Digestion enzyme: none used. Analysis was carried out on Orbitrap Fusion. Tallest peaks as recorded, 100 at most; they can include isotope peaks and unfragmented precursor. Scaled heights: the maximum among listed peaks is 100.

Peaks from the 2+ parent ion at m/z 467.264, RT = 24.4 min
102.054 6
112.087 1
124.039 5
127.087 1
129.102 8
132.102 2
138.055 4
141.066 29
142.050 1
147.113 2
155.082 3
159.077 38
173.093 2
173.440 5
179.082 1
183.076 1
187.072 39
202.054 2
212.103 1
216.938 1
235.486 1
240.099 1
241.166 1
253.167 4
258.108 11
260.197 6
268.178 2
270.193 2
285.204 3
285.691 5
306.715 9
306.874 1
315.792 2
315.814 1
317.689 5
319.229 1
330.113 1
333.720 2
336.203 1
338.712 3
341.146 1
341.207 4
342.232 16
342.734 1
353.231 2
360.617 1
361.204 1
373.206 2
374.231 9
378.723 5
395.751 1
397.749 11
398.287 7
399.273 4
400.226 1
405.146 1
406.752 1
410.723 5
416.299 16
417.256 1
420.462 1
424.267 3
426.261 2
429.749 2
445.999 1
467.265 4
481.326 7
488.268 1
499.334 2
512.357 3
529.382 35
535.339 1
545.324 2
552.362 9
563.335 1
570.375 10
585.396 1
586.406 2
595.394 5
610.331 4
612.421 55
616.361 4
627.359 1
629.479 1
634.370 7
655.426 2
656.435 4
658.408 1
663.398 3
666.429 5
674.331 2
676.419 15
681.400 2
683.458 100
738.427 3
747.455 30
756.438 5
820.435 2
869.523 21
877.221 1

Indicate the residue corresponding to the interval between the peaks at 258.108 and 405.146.
The spacing of 147.038 matches methionine (M) with oxidation, whose residue mass is 147.035.

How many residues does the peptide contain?
Number of residues: 8.

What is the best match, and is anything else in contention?
GEAM[Oxidation]LRKI, 0.99

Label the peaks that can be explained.
102.054 = imm. E; 112.087 = imm. R-NH3; 132.102 = y1; 159.077 = a2; 187.072 = b2; 240.099 = b3-H2O; 258.108 = b3; 260.197 = y2; 306.715 = y5-CH4SO²⁺; 338.712 = y5²⁺; 341.146 = b4-CH4SO; 342.232 = y6-CH4SO²⁺; 342.734 = y6-CH4SO²⁺ isotope; 374.231 = y6²⁺; 398.287 = y3-H2O; 399.273 = y3-NH3; 405.146 = b4; 416.299 = y3; 429.749 = y7-H2O²⁺; 467.265 = p²⁺; 488.268 = int(AM[Oxidation]LR); 512.357 = y4-NH3; 529.382 = y4; 545.324 = int(M[Oxidation]LRK); 610.331 = b6-CH4SO; 612.421 = y5-CH4SO; 674.331 = b6; 676.419 = y5; 683.458 = y6-CH4SO; 738.427 = b7-CH4SO; 747.455 = y6